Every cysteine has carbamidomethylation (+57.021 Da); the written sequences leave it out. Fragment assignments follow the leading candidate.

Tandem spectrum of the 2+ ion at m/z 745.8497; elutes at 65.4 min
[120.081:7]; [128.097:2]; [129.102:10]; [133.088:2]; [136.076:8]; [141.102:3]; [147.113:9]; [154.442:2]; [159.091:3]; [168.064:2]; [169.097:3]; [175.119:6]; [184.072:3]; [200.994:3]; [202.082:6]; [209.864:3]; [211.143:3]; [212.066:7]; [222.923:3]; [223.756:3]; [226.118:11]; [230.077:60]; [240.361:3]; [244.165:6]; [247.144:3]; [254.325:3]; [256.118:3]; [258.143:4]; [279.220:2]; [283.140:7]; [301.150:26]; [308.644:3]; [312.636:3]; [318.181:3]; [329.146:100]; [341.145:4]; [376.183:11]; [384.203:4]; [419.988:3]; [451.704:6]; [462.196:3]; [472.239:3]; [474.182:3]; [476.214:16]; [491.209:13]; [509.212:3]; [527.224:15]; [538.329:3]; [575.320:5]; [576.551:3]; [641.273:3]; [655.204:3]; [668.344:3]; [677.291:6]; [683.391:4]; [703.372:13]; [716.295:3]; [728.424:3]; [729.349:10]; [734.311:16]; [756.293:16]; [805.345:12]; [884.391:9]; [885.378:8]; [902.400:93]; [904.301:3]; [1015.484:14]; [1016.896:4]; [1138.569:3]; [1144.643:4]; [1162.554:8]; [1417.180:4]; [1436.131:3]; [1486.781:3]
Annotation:
  120.081 F immonium
  129.102 y1-H2O
  141.102 internal-PA-CO
  147.113 y1
  159.091 W immonium
  169.097 internal-PA
  202.082 a2
  211.143 internal-IP
  212.066 b2-H2O
  226.118 internal-PAG
  230.077 b2
  247.144 internal-VF
  301.150 a3
  318.181 internal-AVF
  329.146 b3
  376.183 y3
  451.704 y8 2+
  474.182 y4-NH3
  476.214 b4
  491.209 y4
  527.224 internal-PAGWD
  668.344 b6-H2O
  677.291 y5
  716.295 y6-H2O
  734.311 y6
  805.345 y7
  884.391 y8-H2O
  885.378 y8-NH3
  902.400 y8
  1015.484 y9
  1162.554 y10
Best match: (carb)-DAVFIPAGWDNDK (confidence 0.99)
Modifications: carbamylation on the N-terminus
Chemical formula: C67H95N17O22
Theoretical neutral mass: 1489.6838 Da
Explained intensity: 74%
Bond coverage: 10 of 12
Source protein: Cytoplasmic dynein 1 light intermediate chain 1 (DYNC1LI1, Q9Y6G9)
Protein positions: 319-331
Neutral mass: 1489.685 Da
Order taken from the database: D1-A2, N11-D12

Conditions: Sample organism: Homo sapiens. Sample details: clinical group: histologically normal; time: adult; material: CD4+ T cells; extract: basic reversed-phase peptide fractionation; method: basic reversed-phase fractionation, LTQ Orbitrap Elite; fraction: 06. Proteins were proteolysed with trypsin. Fragmented using HCD.